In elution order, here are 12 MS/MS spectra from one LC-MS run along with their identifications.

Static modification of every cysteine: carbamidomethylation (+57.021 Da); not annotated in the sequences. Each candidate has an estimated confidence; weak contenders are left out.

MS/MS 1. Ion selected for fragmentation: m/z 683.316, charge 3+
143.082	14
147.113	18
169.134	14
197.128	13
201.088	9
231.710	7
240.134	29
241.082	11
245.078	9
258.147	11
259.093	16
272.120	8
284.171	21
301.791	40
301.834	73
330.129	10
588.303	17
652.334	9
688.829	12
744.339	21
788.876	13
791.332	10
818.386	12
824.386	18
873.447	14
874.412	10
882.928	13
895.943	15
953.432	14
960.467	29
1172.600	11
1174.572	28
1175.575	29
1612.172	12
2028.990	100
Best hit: AAEEAAEKKEAEEDAAEEK - probable, 90%
Elemental formula: C83H134N22O38 | Protein: RanBD1 domain-containing protein (SMACR_01879, A0A8S8ZYP0) | Neutral mass: 2046.926 Da | Stretches of unproven order: A6-E7, K8-E12, E13-E18
Assigned peaks:
y13-H2O 2+	744.339
y1	147.113
y15 2+	824.386
b2	143.082
y17 2+	953.432
y14 2+	788.876
y12 2+	688.829
y2-H2O	258.147
y7	791.332
internal-AEE	330.129
b3	272.120

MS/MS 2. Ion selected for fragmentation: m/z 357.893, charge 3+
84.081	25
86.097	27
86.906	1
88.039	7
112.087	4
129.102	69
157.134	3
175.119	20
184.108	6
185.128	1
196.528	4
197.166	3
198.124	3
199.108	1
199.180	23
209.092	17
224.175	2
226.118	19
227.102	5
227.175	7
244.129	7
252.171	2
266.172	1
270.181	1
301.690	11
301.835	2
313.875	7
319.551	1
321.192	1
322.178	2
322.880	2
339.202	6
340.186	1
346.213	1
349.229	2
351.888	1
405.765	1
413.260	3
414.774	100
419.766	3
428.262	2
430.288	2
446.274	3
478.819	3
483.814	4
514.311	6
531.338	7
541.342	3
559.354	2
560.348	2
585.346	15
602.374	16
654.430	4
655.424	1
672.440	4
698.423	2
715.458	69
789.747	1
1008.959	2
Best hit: DKLIATVRR - confident, 99%
Elemental formula: C46H86N16O13 | Protein: MSC1 protein (SMACR_07332, A0A8S8ZCX6) | Neutral mass: 1070.657 Da | Stretches of unproven order: V7-R8
Assigned peaks:
y7 2+	414.774
y6	715.458
immonium L/I	86.097
immonium K-NH3	84.081
internal-LI-CO	199.180
y1	175.119
b2-H2O	226.118
y5	602.374
y5-NH3	585.346
y5 2+	301.690
a1	88.039
internal-LI	227.175
y4	531.338
b2	244.129
b3-H2O	339.202
y4-NH3	514.311
b2-NH3	227.102
immonium R-NH3	112.087
y8 2+	478.819
internal-IA-CO	157.134
y3-NH3	413.260
internal-ATVR	428.262
y6-NH3	698.423
y6-H2O 2+	349.229
y3	430.288
internal-IA	185.128
y7-H2O 2+	405.765
precursor-H2O 3+	351.888
b3-NH3	340.186
y4 2+	266.172
y8 3+	319.551

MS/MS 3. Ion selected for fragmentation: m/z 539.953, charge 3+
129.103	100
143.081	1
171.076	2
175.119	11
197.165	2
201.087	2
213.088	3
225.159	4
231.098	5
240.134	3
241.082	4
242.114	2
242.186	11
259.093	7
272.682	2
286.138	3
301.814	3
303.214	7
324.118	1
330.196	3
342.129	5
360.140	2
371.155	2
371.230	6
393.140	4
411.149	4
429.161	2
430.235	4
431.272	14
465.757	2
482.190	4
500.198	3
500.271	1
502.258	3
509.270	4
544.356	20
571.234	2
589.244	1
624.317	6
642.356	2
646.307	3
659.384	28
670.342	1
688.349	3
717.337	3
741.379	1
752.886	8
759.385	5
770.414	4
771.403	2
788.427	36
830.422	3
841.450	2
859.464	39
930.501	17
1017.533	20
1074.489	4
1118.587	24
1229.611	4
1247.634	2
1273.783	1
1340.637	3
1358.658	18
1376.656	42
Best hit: LKEETSAAEDLQKR - confident, 99%
Elemental formula: C67H116N20O26 | Protein: Uncharacterized protein (SMACR_03465, A0A8S8ZXP4) | Neutral mass: 1616.837 Da | Stretches of unproven order: none
Assigned peaks:
y12	1376.656
y7	859.464
y6	788.427
y5	659.384
y10	1118.587
y9	1017.533
y4	544.356
y12-H2O	1358.658
y8	930.501
y3	431.272
b2	242.186
y1	175.119
y13 2+	752.886
internal-EE	259.093
y2	303.214
b3	371.230
y11 2+	624.317
b7	759.385
internal-ET	231.098
internal-EET-H2O	342.129
y6-H2O	770.414
y11-H2O	1229.611
y7 2+	430.235
internal-EE-H2O	241.082
y9 2+	509.270
b10	1074.489
b2-NH3	225.159
y13 3+	502.258
internal-ET-H2O	213.088
b8	830.422
b6	688.349
y5 2+	330.196
y5-NH3	642.356
y8 2+	465.757
y7-H2O	841.450
internal-AE	201.087
y6-NH3	771.403
y4 2+	272.682
internal-EET	360.140
y11	1247.634
b7-H2O	741.379
b6-H2O	670.342
b4	500.271
internal-AA	143.081

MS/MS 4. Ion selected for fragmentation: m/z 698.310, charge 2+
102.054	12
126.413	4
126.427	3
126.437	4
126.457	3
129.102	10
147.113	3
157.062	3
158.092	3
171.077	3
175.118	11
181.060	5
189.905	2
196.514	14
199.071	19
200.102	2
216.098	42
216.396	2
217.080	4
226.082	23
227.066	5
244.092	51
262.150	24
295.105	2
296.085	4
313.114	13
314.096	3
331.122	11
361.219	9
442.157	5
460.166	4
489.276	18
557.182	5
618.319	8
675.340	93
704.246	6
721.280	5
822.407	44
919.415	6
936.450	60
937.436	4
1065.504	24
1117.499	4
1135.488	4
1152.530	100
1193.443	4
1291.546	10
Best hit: NESENFGEQVSR - confident, 99%
Elemental formula: C56H86N18O24 | Protein: Sorting nexin-4 (SMACR_02936, A0A8S8ZZN3) | Neutral mass: 1394.605 Da | Stretches of unproven order: N1-E2
Assigned peaks:
y10	1152.530
y6	675.340
y8	936.450
b2	244.092
y7	822.407
a2	216.098
y2	262.150
b2-H2O	226.082
internal-ES-H2O	199.071
y4	489.276
b3-H2O	313.114
immonium E	102.054
b3	331.122
y1	175.118
y3	361.219
y5	618.319
b6-NH3	704.246
b2-NH3	227.066
b4-H2O	442.157
b6	721.280
b5-NH3	557.182
b4	460.166
y10-NH3	1135.488
internal-ES	217.080
y1-NH3	158.092
b3-NH3	314.096

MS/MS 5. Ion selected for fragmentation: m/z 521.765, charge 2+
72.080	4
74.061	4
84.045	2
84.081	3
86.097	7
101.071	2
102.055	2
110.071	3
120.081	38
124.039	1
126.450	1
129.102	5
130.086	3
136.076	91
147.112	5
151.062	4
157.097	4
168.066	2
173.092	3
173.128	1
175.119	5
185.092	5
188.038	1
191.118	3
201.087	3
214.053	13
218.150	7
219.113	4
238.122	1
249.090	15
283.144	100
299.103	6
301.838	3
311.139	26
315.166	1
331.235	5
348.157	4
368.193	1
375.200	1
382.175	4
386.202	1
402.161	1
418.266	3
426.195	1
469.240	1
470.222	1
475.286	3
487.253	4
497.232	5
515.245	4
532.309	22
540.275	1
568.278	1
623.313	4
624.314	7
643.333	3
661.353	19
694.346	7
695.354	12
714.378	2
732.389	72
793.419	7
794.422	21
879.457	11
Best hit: YFAEGGSLAK - confident, 99%
Elemental formula: C48H71N11O15 | Protein: Uncharacterized protein (SMACR_04869, A0A8S9A0G9) | Neutral mass: 1041.515 Da | Stretches of unproven order: none
Assigned peaks:
a2	283.144
immonium Y	136.076
y8	732.389
immonium F	120.081
b2	311.139
y6	532.309
y7	661.353
y9	879.457
immonium L/I	86.097
y2	218.150
y1-H2O	129.102
y1	147.112
y3	331.235
b3	382.175
internal-FA	219.113
internal-FA-CO	191.118
y4	418.266
internal-AE-CO	173.092
internal-AE	201.087
y1-NH3	130.086
y5	475.286
immonium K-NH3	84.081
immonium E-H2O	84.045
immonium E	102.055
y8-H2O	714.378
internal-GGSL	315.166
Further peaks fit a co-eluting peptide: TM[+15.9949]VATFAER/2 at m/z 521.26, with y1 175.119, b2 249.090, b3 348.157, y3 375.200, y5 623.313, y7 793.419

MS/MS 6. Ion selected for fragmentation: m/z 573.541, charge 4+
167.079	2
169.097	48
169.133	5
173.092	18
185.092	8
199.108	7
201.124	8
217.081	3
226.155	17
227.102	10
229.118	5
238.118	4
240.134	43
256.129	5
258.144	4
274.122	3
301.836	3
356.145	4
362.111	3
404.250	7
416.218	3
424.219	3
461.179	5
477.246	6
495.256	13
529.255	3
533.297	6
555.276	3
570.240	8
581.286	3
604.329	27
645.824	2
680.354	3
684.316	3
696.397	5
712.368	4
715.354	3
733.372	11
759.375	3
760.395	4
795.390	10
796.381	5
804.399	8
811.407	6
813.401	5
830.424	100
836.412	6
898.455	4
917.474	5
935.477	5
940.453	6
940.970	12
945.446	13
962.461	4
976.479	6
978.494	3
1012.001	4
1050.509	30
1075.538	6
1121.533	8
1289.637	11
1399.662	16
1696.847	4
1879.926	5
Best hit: TAPAAPSAPKPEEVDPEAEKEK - probable, 90%
Elemental formula: C99H159N25O37 | Protein: WIBG Mago-binding domain-containing protein (SMACR_02952, A0A8S8ZYI0) | Neutral mass: 2290.135 Da | Stretches of unproven order: T1-A2, P3-A5, P6-K10, P11-V14, K20-K22
Assigned peaks:
y7	830.424
internal-APA	240.134
y5	604.329
b2	173.092
y12	1399.662
internal-PAAPSA	495.256
y8	945.446
y6	733.372
y14-NH3 2+	804.399
internal-PEEVD	570.240
y3	404.250
y4	533.297
y17	1879.926
internal-APS	256.129
y7-NH3	813.401
y2-H2O	258.144
internal-APS-H2O	238.118
internal-PEE	356.145
internal-PEAEKE	684.316
internal-PAAPS	424.219
y6-H2O	715.354
internal-PEAEK	555.276

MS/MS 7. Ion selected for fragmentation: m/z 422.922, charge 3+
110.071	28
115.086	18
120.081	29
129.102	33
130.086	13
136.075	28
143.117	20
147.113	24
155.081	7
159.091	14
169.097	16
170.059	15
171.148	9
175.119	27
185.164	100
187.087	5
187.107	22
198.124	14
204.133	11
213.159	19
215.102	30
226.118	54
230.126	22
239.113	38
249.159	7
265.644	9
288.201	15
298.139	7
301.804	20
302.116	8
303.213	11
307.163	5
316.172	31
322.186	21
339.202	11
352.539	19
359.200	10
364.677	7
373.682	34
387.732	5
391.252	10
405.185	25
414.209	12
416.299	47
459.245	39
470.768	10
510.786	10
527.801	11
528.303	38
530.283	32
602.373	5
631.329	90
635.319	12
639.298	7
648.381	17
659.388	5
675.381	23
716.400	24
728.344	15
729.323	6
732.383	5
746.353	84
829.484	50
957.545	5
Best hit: VIPQLNADLRK - confident, 99%
Elemental formula: C56H99N17O16 | Protein: Transcriptional coactivator p15 (PC4) C-terminal domain-containing protein (SMACR_02752, A0A8S8ZE76) | Neutral mass: 1265.744 Da | Stretches of unproven order: V1-I2, N6-D8
Assigned peaks:
a2	185.164
y7	829.484
y3	416.299
y1-H2O	129.102
y1	147.113
y6	716.400
b2	213.159
y1-NH3	130.086
y2	303.213
y9 2+	527.801
internal-IPQ	339.202
y8-NH3 2+	470.768
y8	957.545

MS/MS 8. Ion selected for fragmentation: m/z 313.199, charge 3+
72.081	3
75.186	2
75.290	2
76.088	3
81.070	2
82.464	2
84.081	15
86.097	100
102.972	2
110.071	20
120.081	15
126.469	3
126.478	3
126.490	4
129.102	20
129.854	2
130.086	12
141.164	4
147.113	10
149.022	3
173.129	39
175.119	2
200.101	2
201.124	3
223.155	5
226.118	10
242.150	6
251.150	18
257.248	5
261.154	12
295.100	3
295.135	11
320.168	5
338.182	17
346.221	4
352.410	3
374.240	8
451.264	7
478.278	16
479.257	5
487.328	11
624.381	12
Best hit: LSLHLLNK - confident, 99%
Elemental formula: C43H76N12O11 | Protein: Uncharacterized protein (SMACR_03998, A0A8S8ZPC9) | Neutral mass: 936.575 Da | Stretches of unproven order: L1-S2
Assigned peaks:
immonium L/I	86.097
a2	173.129
immonium H	110.071
y1-H2O	129.102
internal-LH	251.150
internal-SLH	338.182
internal-HLLN	478.278
immonium K-NH3	84.081
y1-NH3	130.086
y5	624.381
y2	261.154
y4	487.328
y1	147.113
y3	374.240
b4	451.264
internal-LH-CO	223.155
b2	201.124

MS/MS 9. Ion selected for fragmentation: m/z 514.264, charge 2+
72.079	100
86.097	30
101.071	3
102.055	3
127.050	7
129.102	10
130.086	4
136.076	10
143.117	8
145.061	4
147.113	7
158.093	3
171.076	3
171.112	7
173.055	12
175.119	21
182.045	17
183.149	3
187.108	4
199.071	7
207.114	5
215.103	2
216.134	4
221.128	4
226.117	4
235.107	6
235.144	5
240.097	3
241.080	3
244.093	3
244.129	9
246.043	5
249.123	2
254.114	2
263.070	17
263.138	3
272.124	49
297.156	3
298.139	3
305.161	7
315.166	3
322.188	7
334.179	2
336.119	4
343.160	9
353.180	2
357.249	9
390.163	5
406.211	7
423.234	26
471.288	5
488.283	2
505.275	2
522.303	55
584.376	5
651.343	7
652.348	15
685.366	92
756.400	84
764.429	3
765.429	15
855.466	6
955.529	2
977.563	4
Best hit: GDVAYVTFR - confident, 99%
Elemental formula: C47H70N12O14 | Protein: Pyrroloquinoline quinone-dependent pyranose dehydrogenase beta-propeller domain-containing protein (SMACR_09305, A0A8S8ZWW0) | Neutral mass: 1026.513 Da | Stretches of unproven order: G1-D2
Assigned peaks:
immonium V	72.079
y5	685.366
y6	756.400
y4	522.303
b3	272.124
y3	423.234
y1	175.119
b2	173.055
immonium Y	136.076
b4	343.160
a3	244.129
internal-VA-CO	143.117
y3-NH3	406.211
y2-NH3	305.161
internal-VA	171.112
y2	322.188
y7	855.466
internal-AY	235.107
internal-AY-CO	207.114
internal-YV-CO	235.144
internal-TF-CO	221.128
a2	145.061
internal-DV-CO	187.108
y1-NH3	158.093
a4	315.166
internal-YV	263.138
internal-DV	215.103
y4-NH3	505.275
internal-TF	249.123
b3-H2O	254.114
y5-H2O 2+	334.179

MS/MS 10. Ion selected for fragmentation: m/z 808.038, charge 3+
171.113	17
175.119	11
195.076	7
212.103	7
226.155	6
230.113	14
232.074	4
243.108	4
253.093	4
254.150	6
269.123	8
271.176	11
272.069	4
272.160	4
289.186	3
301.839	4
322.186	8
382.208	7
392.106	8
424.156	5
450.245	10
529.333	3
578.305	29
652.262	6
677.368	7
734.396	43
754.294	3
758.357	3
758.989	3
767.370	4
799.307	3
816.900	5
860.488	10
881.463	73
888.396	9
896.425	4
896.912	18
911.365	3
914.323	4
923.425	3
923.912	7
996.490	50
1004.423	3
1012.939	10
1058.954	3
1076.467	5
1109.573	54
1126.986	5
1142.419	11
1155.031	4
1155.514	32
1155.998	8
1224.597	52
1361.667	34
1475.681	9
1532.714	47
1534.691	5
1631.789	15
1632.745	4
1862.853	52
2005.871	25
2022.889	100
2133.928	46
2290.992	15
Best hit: IGTQCACVGNHDLDFGVQQFR - confident, 99%
Elemental formula: C102H156N32O33S2 | Protein: 5'-nucleotidase (SMACR_07294, A0A8S8ZNS7) | Neutral mass: 2421.092 Da | Stretches of unproven order: I1-G2, G9-N10
Assigned peaks:
y17	2022.889
y7	881.463
y9	1109.573
y16	1862.853
y10	1224.597
y8	996.490
y13	1532.714
y18-NH3	2133.928
y6	734.396
y11	1361.667
y4	578.305
y17-NH3	2005.871
b2	171.113
y14	1631.789
y20-H2O	2290.992
internal-TQ	230.113
y1	175.119
y3	450.245
y2	322.186
internal-CAC	392.106
b4-H2O	382.208
internal-TQ-H2O	212.103
y5	677.368
b3-H2O	254.150
internal-GNHD	424.156
b3	272.160
internal-CA	232.074
y15 2+	896.425
internal-HD	253.093
y16-NH3 2+	923.425
y13-NH3 2+	758.357

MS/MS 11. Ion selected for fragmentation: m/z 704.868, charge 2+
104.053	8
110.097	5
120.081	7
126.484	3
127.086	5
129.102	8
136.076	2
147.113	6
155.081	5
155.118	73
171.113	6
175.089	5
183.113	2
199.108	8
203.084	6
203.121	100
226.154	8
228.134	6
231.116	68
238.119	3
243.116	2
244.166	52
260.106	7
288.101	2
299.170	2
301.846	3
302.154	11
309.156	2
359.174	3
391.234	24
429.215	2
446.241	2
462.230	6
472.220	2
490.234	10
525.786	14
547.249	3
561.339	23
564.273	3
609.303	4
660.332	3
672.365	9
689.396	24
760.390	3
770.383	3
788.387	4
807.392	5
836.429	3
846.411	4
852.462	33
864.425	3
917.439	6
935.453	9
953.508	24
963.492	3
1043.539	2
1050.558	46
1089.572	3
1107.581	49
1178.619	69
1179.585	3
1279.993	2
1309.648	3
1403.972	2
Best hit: VMAGPTYQGLFPK - confident, 99%
Elemental formula: C66H101N15O17S | Protein: Putative signalling cascade component (pro40, Q6KCN9) | Neutral mass: 1407.721 Da | Stretches of unproven order: G9-L10
Assigned peaks:
a2	203.121
y11	1178.619
b2	231.116
y2	244.166
y10	1107.581
y9	1050.558
y7	852.462
y8	953.508
y3	391.234
y6	689.396
y5	561.339
y9 2+	525.786
b3	302.154
y6-NH3	672.365
y2-H2O	226.154
internal-PT	199.108
immonium M	104.053
y1-H2O	129.102
immonium F	120.081
internal-MAG	260.106
y1	147.113
internal-MA	203.084
internal-GL	171.113
internal-GP-CO	127.086
internal-MA-CO	175.089
internal-GP	155.081
internal-PTYQG	547.249
internal-PTYQGL	660.332
y12	1309.648
y10-H2O	1089.572
b4	359.174
internal-QGL	299.170
internal-QGLF	446.241
immonium Y	136.076

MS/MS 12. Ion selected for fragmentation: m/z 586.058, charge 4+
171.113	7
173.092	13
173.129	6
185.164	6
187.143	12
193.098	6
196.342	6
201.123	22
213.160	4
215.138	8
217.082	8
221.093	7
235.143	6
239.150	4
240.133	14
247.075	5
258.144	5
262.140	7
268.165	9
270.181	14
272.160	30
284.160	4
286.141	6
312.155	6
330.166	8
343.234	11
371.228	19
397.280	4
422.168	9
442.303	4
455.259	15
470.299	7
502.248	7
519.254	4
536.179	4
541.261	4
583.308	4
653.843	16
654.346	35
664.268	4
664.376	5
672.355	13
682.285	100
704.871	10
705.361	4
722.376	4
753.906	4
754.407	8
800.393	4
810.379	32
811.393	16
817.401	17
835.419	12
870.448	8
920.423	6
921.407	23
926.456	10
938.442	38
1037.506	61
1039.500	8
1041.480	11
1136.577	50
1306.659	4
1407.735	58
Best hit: ATITDLGYVTGLVVQKPYCDK - confident, 99%
Elemental formula: C105H169N25O33S | Protein: Uncharacterized protein (SMACR_00311, A0A8S9A492) | Neutral mass: 2340.203 Da | Stretches of unproven order: A1-T2, I3-D5, L6-G7, G11-L12, P17-Y18, D20-K21
Assigned peaks:
y5	682.285
y8	1037.506
y12	1407.735
y9	1136.577
y7	938.442
b7-H2O	654.346
y6	810.379
internal-TGL	272.160
y7-NH3	921.407
internal-VT	201.123
internal-VTGL	371.228
b8-H2O	817.401
y11 2+	653.843
internal-GLV	270.181
internal-VTG-H2O	240.133
b7	672.355
b2	173.092
b8	835.419
internal-TI-CO	187.143
b3-H2O	268.165
y3	422.168
internal-ITD	330.166
internal-TD	217.082
internal-TI	215.138
internal-LG	171.113
internal-GY	221.093
y2	262.140
b5	502.248
internal-VT-CO	173.129
y7-H2O	920.423
internal-LV-CO	185.164
internal-ITD-H2O	312.155
internal-DLG	286.141
internal-GY-CO	193.098
internal-VTG	258.144
internal-PYCD	536.179
y5-H2O	664.268
y11	1306.659
y13 2+	753.906
y8 2+	519.254
internal-LV	213.160

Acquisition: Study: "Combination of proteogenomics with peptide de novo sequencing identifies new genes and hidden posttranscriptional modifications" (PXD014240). Organism: Sordaria macrospora. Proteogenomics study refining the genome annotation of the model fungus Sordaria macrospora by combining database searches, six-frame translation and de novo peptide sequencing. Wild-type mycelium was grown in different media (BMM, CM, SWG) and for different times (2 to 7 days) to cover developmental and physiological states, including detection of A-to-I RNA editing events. Conditions of this sample: strain: R19027 (wild type); genotype: wild type; genome: PRJNA391581; material: mycelium; time: 7 days; medium: BMM liquid medium; method: trypsin digestion, pH 8. The proteins were cleaved with trypsin.